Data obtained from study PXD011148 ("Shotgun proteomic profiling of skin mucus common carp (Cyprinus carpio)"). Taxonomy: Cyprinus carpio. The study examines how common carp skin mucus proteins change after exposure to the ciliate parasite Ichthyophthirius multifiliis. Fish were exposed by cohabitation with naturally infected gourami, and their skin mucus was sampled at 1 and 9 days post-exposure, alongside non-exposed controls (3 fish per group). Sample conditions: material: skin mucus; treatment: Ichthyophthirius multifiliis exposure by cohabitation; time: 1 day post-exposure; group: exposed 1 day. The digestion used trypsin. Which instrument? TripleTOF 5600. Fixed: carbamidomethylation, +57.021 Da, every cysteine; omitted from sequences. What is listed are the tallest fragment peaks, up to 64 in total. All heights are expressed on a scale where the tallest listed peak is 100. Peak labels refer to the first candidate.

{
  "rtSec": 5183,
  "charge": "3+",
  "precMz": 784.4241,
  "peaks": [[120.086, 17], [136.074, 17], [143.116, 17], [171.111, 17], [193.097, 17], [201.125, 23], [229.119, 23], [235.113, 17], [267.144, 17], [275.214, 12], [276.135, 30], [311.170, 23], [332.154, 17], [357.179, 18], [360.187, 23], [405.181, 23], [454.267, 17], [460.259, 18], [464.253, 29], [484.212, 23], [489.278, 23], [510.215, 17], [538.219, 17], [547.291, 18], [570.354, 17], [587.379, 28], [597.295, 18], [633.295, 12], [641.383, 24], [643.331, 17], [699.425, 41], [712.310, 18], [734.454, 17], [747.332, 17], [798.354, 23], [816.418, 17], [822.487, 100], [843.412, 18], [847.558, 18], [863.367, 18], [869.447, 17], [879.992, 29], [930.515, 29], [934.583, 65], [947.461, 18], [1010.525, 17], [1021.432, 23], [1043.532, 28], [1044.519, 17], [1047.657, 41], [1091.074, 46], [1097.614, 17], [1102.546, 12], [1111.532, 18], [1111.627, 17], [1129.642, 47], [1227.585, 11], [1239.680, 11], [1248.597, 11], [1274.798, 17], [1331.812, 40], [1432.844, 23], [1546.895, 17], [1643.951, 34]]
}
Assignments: 136.074 -> imm. Y | 143.116 -> a2 | 171.111 -> b2 | 311.170 -> b4-18 | 460.259 -> int LFQA | 484.212 -> int PNTGN | 570.354 -> y5-17 | 587.379 -> y5 | 597.295 -> int PNTGNI | 734.454 -> y6 | 822.487 -> y15^2 | 879.992 -> y16^2 | 930.515 -> y17^2 | 934.583 -> y8 | 1047.657 -> y9 | 1091.074 -> y20^2 | 1274.798 -> y11 | 1331.812 -> y12 | 1432.844 -> y13 | 1546.895 -> y14 | 1643.951 -> y15
Suggested sequence: AVTGYTDPNTGNIISLFQALKK (confidence 99%)
Mods: none
Molecular formula: C106H171N27O33
Monoisotopic mass: 2350.2533 Da
Error: -1.2 ppm
Matched intensity: 43%
Backbone bonds with an ion: 12 of 21